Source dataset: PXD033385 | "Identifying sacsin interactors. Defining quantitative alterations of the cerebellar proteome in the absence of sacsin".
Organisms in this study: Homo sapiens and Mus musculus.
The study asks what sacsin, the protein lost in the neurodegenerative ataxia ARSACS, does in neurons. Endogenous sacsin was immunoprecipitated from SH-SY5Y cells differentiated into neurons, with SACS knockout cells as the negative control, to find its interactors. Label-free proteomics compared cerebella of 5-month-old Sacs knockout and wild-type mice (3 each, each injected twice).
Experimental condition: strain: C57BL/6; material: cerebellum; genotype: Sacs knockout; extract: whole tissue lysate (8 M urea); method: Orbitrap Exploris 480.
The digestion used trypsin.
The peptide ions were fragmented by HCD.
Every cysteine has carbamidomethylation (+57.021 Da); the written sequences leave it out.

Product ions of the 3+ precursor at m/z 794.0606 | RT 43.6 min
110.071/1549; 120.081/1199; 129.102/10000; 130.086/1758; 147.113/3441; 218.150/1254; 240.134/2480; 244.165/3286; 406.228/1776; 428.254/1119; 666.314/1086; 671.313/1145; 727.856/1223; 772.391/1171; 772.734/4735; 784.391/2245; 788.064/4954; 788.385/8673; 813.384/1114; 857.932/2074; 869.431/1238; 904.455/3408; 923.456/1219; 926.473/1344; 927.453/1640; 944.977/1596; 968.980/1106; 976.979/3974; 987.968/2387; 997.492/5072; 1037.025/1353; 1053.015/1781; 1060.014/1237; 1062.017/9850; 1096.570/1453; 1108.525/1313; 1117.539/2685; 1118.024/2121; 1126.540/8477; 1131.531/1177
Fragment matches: 147.113 [y1 +K], 218.150 [y2 +A], 406.228 [y4 +TS], 666.314 [y6 +ME], 813.384 [y7 +F], 926.473 [y8 +I], 1096.570 [y10 +GL], 904.455 [y16^2], 968.980 [y17^2 +E], 997.492 [y18^2 +G], 1062.017 [y19^2 +E], 1126.540 [y20^2 +E], 671.313 [b12^2], 727.856 [b13^2 +L], 784.391 [b14^2 +I], 857.932 [b15^2 +F], 923.456 [b16^2 +M], 987.968 [b17^2 +E], 1117.539 [b20^2 +TSA], 129.102 [y1-H2O], 130.086 [y1-NH3], 1053.015 [y19-H2O^2], 1118.024 [y20-NH3^2], 240.134 [b2-H2O], 1108.525 [b20-H2O^2], 788.064 [precursor-H2O^3], 788.385 [precursor-NH3^3], 110.071 [imm(H)], 120.081 [imm(F)]
Top candidate: KEEGEAFAREHGLIFMETSAK
P(correct): 99%
Formula: C104H162N28O34S; Theoretical neutral mass: 2379.1529 Da; Cleavages seen: 14 of 20; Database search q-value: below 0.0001; Measured neutral mass: 2379.160 Da